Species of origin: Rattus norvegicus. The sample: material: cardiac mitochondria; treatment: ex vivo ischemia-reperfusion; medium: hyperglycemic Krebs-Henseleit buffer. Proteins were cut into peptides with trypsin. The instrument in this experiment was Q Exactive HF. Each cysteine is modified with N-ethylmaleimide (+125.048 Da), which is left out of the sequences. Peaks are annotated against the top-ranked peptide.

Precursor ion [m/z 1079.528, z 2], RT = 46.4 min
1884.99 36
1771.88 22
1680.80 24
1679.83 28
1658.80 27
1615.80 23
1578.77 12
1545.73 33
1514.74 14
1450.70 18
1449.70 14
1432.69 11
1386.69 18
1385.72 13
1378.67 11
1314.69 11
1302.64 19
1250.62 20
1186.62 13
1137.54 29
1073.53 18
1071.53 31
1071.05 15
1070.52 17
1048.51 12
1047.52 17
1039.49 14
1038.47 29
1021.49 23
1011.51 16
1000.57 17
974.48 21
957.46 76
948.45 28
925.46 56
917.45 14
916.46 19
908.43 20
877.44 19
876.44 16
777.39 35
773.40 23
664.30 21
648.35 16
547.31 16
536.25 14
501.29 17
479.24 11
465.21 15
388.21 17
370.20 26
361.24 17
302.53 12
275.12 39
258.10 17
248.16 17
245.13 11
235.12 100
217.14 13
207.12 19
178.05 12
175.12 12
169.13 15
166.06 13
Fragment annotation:
- 248.16: y2
- 361.24: y3
- 547.31: y5
- 648.35: y6
- 777.39: y7
- 1038.47: y9
- 1137.54: y10
- 1250.62: y11
- 1378.67: y12
- 1449.70: y13
- 1578.77: y14
- 1679.83: y15
- 957.46: y17^2
- 245.13: b2
- 479.24: b4
- 908.43: b8
- 1021.49: b9
- 974.48: y9-CH4SO
- 1314.69: y12-CH4SO
- 1385.72: y13-CH4SO
- 1432.69: y13-NH3
- 925.46: y17-CH4SO^2
- 948.45: y17-H2O^2
- 217.14: a2
- 1047.52: precursor-CH4SO^2
- 1070.52: precursor-H2O^2
- 465.21: int. PHTE
- 536.25: int. PHTEA
- 664.30: int. PHTEAQ
- 1450.70: y13 M+1
Possible sequences: {"IMPHTEAQIVNM[Oxidation]ETGELTK": 0.99}
PTMs: oxidation on M12
Monoisotopic mass: 2157.0446 Da
Neutral mass: 2157.041 Da
Order taken from the database: I1-M2, P3-H4, N11-M12, G15-E16, T18-K19